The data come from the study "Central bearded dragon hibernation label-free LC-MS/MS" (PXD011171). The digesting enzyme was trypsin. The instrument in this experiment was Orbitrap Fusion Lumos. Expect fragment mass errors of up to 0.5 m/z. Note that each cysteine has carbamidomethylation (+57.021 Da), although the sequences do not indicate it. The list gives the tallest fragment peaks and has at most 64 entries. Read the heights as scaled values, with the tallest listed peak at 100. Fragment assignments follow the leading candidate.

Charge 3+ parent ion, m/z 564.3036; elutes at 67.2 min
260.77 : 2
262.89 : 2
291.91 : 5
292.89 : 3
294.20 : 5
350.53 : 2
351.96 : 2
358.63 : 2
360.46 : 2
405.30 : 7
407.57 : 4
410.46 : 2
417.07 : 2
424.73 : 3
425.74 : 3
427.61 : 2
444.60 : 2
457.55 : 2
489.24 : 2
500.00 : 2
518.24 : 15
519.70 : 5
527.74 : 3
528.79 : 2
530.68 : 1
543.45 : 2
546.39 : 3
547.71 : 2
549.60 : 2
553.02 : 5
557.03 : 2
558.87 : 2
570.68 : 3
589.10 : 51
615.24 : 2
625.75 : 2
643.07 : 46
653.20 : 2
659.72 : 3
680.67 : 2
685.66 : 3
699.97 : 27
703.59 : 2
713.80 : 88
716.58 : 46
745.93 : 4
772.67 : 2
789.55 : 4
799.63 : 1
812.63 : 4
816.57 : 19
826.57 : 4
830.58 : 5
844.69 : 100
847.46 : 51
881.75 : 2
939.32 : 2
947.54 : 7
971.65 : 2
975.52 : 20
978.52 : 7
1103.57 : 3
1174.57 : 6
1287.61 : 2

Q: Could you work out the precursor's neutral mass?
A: By the relation M = (m/z − 1.00728) × 3, M is 1689.889 Da.

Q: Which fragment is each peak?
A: 716.58 is y7+, 847.46 is y8+ +M, 978.52 is y9+ +M, 975.52 is b9+, 1103.57 is b10+ +Q, 1174.57 is b11+ +A, 1287.61 is b12+ +L, 816.57 is a8+

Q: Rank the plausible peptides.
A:
1) VRLSADAMMQALLGSK, probability 0.99

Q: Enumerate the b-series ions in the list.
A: b9, b10, b11 and b12.

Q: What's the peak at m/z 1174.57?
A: The ion b11+ accounts for m/z 1174.57: the first 11 residues (VRLSADAMMQA), charge 1+.

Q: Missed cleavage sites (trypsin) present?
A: After R2; 1 in total.

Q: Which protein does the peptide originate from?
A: Troponin I, cardiac muscle (TNNI3, A0ABM5EI20), residues 181 to 196.